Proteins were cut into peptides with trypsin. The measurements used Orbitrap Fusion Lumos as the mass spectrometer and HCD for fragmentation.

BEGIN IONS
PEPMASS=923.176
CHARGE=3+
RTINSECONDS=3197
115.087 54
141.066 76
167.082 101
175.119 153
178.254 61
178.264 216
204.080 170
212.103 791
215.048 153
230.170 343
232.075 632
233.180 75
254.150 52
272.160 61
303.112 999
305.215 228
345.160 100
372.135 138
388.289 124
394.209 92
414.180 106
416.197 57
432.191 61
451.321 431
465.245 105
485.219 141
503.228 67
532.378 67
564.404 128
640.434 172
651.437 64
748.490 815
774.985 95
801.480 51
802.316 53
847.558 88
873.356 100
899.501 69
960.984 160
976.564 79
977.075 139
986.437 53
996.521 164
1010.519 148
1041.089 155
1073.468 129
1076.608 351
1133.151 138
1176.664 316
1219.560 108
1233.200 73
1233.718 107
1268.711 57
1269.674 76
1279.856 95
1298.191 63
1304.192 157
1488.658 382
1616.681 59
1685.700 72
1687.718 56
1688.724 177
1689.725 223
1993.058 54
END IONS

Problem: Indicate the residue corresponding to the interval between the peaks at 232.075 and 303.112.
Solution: It works out to 71.037, which fits alanine (A) (residue mass 71.037).

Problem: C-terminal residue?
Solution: Lysine, i.e. K.

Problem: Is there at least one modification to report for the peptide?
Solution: Yes. Modification entry: carbamidomethylation on C2, carbamidomethylation on C10, a TMTpro tag on K15 and a TMTpro tag on K20.

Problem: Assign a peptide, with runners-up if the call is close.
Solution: AC(cam)ALSIAESC(cam)RPGDK(tmtpro)VPSIK(tmtpro)
Probability correct: 99%

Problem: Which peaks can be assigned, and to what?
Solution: 451.321: y1 | 564.404: y2 | 651.437: y3 | 748.490: y4 | 847.558: y5 | 1279.856: y6 | 640.434: y6^2 | 774.985: y9^2 | 976.564: y12^2 | 1041.089: y13^2 | 1076.608: y14^2 | 1133.151: y15^2 | 1176.664: y16^2 | 1233.200: y17^2 | 899.501: y19^3 | 232.075: b2 | 303.112: b3 | 416.197: b4 | 503.228: b5 | 1219.560: b11 | 1488.658: b14 | 960.984: b15^2 | 1010.519: b16^2 | 485.219: b5-18 | 204.080: a2 | 254.150: int ALS-18 | 272.160: int ALS | 345.160: int C(cam)AL | 432.191: int C(cam)ALS | 532.378: int K(tmtpro)V | 801.480: int PGDK(tmtpro)V | 305.215: whole tag